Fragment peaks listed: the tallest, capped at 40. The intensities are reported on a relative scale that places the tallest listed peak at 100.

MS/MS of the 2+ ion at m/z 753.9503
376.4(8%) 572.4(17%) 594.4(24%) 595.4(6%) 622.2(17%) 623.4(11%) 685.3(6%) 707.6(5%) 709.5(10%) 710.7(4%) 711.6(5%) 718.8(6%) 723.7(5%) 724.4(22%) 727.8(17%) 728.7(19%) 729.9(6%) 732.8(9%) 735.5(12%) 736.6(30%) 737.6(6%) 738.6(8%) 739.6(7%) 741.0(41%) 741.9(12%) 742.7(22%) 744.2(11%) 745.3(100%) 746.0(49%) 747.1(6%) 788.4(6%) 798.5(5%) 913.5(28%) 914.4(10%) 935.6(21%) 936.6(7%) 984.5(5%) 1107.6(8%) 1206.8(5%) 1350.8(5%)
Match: (tmt)-AVGDLLDAFK(tmt)
Confidence: 99%
Mods: a TMT 6/10/11-plex tag on the N-terminus and a TMT 6/10/11-plex tag on K10 | Mass error: +0.1 ppm | Intensity explained: 44% | Cleavages seen: 8 of 9 | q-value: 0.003 | Source protein: Eukaryotic translation initiation factor 4 gamma 1 (EIF4G1, Q04637) | Protein positions: 526-535 | Cleavage: one end was not made by the enzyme
Explained peaks:
* 745.3 = prec-H2O^2+
* 913.5 = b7
* 594.4 = y3
* 935.6 = y6
* 572.4 = b4
* 709.5 = y4
* 914.4 = b7 isotope
* 1107.6 = y8
* 376.4 = y1
* 936.6 = y6 isotope
* 685.3 = b5
* 595.4 = y3 isotope
* 798.5 = b6
* 984.5 = b8
* 1206.8 = y9
* 710.7 = y4 isotope

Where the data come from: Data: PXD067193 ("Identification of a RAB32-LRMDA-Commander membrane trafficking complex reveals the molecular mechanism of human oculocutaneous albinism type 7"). Sample from Homo sapiens. Sample details: material: GFP-trap pulldown from cultured cells; treatment: GFP-trap pull-down; method: TMT 10plex, high-pH fractionated, SPS-MS3, Proteome Discoverer result file. Cleaved with trypsin. Fragmented using CID. Fragment m/z values are accurate only to about 0.5.